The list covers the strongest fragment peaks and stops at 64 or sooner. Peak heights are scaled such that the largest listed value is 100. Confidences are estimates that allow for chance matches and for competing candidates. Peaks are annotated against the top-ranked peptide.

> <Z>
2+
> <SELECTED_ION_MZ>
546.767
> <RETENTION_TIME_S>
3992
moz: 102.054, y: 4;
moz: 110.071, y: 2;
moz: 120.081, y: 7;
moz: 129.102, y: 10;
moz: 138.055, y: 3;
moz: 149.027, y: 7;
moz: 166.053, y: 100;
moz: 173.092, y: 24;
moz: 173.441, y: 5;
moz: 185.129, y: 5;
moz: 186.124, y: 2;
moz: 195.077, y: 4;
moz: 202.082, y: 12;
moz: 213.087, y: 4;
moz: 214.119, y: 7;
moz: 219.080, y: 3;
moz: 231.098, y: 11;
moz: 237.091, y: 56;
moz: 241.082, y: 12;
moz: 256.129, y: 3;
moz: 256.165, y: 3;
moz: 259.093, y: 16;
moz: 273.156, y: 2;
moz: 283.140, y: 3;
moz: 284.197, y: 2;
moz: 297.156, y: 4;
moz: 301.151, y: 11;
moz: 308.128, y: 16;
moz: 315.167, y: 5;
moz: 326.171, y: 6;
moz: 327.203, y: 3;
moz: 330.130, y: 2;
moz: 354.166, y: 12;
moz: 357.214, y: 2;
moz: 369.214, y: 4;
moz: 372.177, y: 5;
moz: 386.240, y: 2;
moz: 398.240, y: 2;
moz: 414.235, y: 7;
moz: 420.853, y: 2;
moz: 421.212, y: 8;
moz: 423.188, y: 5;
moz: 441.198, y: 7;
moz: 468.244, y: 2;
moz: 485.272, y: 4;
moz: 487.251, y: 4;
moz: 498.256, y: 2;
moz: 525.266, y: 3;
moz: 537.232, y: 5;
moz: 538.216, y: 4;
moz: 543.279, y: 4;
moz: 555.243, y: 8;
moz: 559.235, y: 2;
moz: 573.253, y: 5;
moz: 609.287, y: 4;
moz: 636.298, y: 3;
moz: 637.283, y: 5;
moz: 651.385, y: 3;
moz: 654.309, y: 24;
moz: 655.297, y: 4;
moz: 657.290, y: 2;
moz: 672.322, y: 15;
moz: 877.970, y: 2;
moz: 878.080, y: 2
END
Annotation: 166.053 y1 | 237.091 y2 | 308.128 y3 | 421.212 y4 | 259.093 b2 | 372.177 b3 | 573.253 b5 | 672.322 b6 | 173.092 y2-CH4SO | 219.080 y2-H2O | 357.214 y4-CH4SO | 241.082 b2-H2O | 354.166 b3-H2O | 441.198 b4-H2O | 555.243 b5-H2O | 654.309 b6-H2O | 655.297 b6-NH3 | 102.054 a1 | 231.098 a2 | 185.129 int LA | 186.124 int NV-CO | 202.082 int SN | 214.119 int NV | 256.165 int LAA | 283.140 int SNV-H2O | 284.197 int VLA | 297.156 int LSN-H2O | 301.151 int SNV | 315.167 int LSN | 327.203 int NVL | 398.240 int NVLA | 414.235 int LSNV
Likeliest peptide: EELSNVLAAM[Oxidation]
Confidence: 0.99
Formula: C45H77N11O18S
Intensity explained: 77%
Taxon: Homo sapiens
Precursor neutral mass: 1091.519 Da

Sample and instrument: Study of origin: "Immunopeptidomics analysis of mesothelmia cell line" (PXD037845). The biological source of the sample is Homo sapiens. Which protease was used? None; the peptides were measured undigested. Instrument for these spectra: Orbitrap Fusion.